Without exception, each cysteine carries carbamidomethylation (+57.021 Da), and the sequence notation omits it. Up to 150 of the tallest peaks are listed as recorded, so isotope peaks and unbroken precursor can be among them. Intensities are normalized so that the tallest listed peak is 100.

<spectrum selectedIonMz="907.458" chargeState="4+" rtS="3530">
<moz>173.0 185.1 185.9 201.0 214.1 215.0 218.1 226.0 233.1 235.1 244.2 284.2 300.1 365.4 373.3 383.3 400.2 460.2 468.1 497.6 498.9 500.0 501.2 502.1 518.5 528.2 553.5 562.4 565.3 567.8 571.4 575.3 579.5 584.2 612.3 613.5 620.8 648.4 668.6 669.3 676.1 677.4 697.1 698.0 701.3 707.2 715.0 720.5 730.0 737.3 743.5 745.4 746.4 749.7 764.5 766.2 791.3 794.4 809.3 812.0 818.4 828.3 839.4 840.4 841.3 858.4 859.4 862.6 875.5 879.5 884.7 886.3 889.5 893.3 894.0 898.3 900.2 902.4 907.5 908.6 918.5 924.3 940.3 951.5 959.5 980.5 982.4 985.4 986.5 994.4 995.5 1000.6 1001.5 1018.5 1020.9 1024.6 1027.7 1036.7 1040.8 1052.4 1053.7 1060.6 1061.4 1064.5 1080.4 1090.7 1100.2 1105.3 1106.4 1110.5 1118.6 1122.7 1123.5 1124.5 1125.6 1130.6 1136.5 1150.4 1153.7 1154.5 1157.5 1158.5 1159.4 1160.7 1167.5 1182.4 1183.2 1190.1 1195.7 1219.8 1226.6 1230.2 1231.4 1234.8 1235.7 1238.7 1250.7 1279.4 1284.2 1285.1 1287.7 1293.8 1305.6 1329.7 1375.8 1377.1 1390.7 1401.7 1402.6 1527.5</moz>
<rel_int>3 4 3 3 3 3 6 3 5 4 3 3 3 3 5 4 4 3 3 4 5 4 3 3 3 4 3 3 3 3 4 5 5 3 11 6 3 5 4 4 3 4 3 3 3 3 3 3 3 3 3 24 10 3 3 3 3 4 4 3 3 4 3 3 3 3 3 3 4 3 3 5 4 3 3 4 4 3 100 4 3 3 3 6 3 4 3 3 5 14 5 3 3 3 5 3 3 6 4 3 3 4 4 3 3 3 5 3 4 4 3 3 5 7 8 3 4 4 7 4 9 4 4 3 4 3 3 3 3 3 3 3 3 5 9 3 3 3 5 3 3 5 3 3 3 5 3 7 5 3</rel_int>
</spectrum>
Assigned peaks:
214.1  b2
218.1  y2
400.2  b3
460.2  y4
612.3  b5
648.4  y6
669.3  b6
745.4  y7
746.4  y7 iso1
858.4  y8
959.5  y9
994.4  b9
995.5  b9 iso1
1036.7  y19²⁺
1060.6  y10
1153.7  y21²⁺
1157.5  b10
1401.7  y13
1402.6  y13 iso1
Best candidate: RGWVLGPNNYYSFASQQQKPEDTTIPSTELAK with an M+1 precursor 45% / RGWVLGPNNYYSFASQQ(deam)QKPEDTTIPSTELAK 15% / RGWVLGPNNYYSFASQQQ(deam)KPEDTTIPSTELAK 15% / RGWVLGPNNYYSFASQ(deam)QQKPEDTTIPSTELAK 10%

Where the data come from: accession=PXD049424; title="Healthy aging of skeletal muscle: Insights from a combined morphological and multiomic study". The biological source of the sample is Homo sapiens. Sample details: material: skeletal muscle biopsy; clinical group: healthy (no neuromuscular disorder); extract: whole tissue protein lysate, tryptic digest. Protease: trypsin. Data were collected with HCD fragmentation on Orbitrap Fusion Lumos. Expect fragment mass errors of up to 0.5 m/z.